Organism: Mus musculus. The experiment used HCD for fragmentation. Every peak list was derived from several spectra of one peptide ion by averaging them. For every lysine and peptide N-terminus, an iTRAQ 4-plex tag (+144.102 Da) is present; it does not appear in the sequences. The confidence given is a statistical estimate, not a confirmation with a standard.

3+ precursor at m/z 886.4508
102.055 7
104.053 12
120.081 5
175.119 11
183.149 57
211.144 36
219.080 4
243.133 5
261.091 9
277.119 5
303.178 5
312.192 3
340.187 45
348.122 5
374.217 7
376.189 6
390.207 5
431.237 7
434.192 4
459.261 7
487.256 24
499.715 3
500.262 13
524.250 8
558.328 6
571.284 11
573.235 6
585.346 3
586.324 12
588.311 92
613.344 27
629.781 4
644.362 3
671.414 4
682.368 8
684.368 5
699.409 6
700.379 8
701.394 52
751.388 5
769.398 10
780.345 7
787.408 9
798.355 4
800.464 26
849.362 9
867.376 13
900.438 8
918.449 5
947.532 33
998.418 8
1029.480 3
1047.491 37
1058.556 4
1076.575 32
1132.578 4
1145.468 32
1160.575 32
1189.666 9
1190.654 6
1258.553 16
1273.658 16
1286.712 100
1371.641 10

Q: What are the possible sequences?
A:
- SAAGS[Phospho]LSSMELIPIEFVLPTSQR - 98%

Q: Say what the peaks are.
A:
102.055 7 E immonium
104.053 12 M immonium
120.081 5 F immonium
175.119 11 y1
183.149 57 internal IP-CO
211.144 36 internal IP
219.080 4 internal SM
243.133 5 internal EL
261.091 9 internal ME
277.119 5 internal EF
303.178 5 b2
312.192 3 internal LPT
340.187 45 internal PIE
348.122 5 internal SME
374.217 7 b3
376.189 6 internal EFV
390.207 5 y3
431.237 7 b4
434.192 4 unassigned
459.261 7 unassigned
487.256 24 internal MELI
499.715 3 unassigned
500.262 13 b5-H3PO4
524.250 8 unassigned
558.328 6 unassigned
571.284 11 y5-NH3
573.235 6 unassigned
585.346 3 unassigned
586.324 12 y10-H2O^2
588.311 92 y5
613.344 27 b6-H3PO4
629.781 4 unassigned
644.362 3 unassigned
671.414 4 unassigned
682.368 8 unassigned
684.368 5 y6-NH3
699.409 6 internal PIEFVL
700.379 8 unassigned
701.394 52 y6
751.388 5 unassigned
769.398 10 unassigned
780.345 7 b7-H2O
787.408 9 b8-H3PO4
798.355 4 b7
800.464 26 y7
849.362 9 unassigned
867.376 13 b8-H2O
900.438 8 unassigned
918.449 5 b9-H3PO4
947.532 33 y8
998.418 8 b9-H2O
1029.480 3 unassigned
1047.491 37 b10-H3PO4
1058.556 4 y9-H2O
1076.575 32 y9
1132.578 4 unassigned
1145.468 32 b10
1160.575 32 b11-H3PO4
1189.666 9 y10
1190.654 6 y10 13C
1258.553 16 b11
1273.658 16 b12-H3PO4
1286.712 100 y11
1371.641 10 b12

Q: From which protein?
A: Phosphatidylinositol 4,5-bisphosphate 3-kinase catalytic subunit gamma isoform (Pik3cg, Q9JHG7), residues 27 to 49.

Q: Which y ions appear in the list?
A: y1, y3, y5, y6, y7, y8, y9, y10 and y11.

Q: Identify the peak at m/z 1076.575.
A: The m/z 1076.575 peak is y9, meaning the last 9 residues (EFVLPTSQR), charge 1+.

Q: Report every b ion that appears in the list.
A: b2, b3, b4, b7, b10, b11 and b12.